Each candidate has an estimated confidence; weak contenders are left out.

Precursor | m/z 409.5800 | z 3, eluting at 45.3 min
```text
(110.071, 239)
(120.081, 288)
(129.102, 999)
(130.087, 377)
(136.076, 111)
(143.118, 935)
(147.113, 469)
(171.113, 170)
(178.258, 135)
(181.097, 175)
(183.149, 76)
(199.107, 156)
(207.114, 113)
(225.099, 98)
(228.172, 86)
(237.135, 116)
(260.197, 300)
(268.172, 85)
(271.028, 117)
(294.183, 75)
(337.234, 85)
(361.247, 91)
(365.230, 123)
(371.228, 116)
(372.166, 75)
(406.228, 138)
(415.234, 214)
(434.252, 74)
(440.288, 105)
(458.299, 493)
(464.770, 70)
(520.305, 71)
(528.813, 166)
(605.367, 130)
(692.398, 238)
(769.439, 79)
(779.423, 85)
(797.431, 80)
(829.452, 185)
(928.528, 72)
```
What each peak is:
y1 +K: 147.113
y2 +L: 260.197
y3 +T: 361.247
y4 +P: 458.299
y5 +F: 605.367
y6 +S: 692.398
y7 +H: 829.452
y7++: 415.234
y8 +V: 928.528
y8++: 464.770
y9++ +K: 528.813
b2 +AV: 171.113
b5++ +KVH: 268.172
b7 +SF: 769.439
y1-H2O: 129.102
y1-NH3: 130.087
y4-H2O: 440.288
y5-H2O++: 294.183
y7-H2O++: 406.228
y9-NH3++: 520.305
a2: 143.118
int(PT-H2O): 181.097
int(PT): 199.107
int(HS): 225.099
int(VK): 228.172
int(VH): 237.135
int(KVH): 365.230
int(HSF): 372.166
immonium H: 110.071
immonium F: 120.081
Top candidate: AVKVHSFPTLK
Probability: 0.99
Next best: none
Elemental formula: C58H95N15O14 | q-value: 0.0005 | Source protein: Protein disulfide-isomerase (P4HB, P07237) | Organism: Homo sapiens | Neutral mass: 1225.718 Da

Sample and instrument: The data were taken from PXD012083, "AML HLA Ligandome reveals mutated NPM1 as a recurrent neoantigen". The sample under study is from Homo sapiens. Recorded for this sample: clinical group: acute myeloid leukemia; extract: HLA-bound peptides (immunoprecipitation). Peptides analyzed as is, no protease digest. Dissociation method: HCD.